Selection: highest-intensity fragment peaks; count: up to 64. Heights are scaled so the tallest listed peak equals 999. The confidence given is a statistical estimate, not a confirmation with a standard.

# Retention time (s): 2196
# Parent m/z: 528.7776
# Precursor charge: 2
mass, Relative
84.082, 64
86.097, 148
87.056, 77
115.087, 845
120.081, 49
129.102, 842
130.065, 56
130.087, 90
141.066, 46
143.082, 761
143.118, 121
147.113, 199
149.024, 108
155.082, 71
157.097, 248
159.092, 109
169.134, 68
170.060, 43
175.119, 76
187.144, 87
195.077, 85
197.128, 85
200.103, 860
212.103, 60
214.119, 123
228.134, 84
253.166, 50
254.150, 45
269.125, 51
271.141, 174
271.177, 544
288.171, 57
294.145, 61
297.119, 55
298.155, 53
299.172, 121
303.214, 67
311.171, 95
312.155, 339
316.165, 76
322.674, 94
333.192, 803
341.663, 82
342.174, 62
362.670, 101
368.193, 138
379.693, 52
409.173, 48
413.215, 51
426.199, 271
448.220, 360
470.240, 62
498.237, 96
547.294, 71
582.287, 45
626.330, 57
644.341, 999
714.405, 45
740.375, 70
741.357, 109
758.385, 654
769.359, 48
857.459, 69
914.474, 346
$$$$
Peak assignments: 147.113 (y1) | 333.192 (y2) | 448.220 (y3) | 547.294 (y4) | 644.341 (y5) | 322.674 (y5++) | 758.385 (y6) | 379.693 (y6++) | 857.459 (y7) | 914.474 (y8) | 143.082 (b2) | 200.103 (b3) | 299.172 (b4) | 413.215 (b5) | 129.102 (y1-H2O) | 130.087 (y1-NH3) | 316.165 (y2-NH3) | 626.330 (y5-H2O) | 740.375 (y6-H2O) | 741.357 (y6-NH3) | 115.087 (a2) | 271.177 (a4) | 157.097 (int. GV) | 169.134 (int. PV-CO) | 197.128 (int. PV) | 212.103 (int. NP) | 214.119 (int. VN) | 228.134 (int. AGV) | 271.141 (int. GVN) | 311.171 (int. VNP) | 312.155 (int. PVD) | 368.193 (int. GVNP) | 426.199 (int. NPVD) | 498.237 (int. PVDW) | 84.082 (immonium K-NH3) | 87.056 (immonium N) | 159.092 (immonium W)
Proposed peptide: AAGVNPVDWK (0.99)
PTMs: none | Molecular formula: C48H73N13O14 | Precursor mass error: +0.6 ppm | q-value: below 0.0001 | Protein: Oxidoreductase (FRAAL3434, Q0RK80) | Position in protein: 33-42 | Organism: Frankia alni | Measured neutral mass: 1055.541 Da

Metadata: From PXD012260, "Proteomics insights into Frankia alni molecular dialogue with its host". The sample was taken from Frankia alni ACN14a. Sample conditions: strain: ACN14a. The digestion used trypsin. Acquisition instrument: Q Exactive.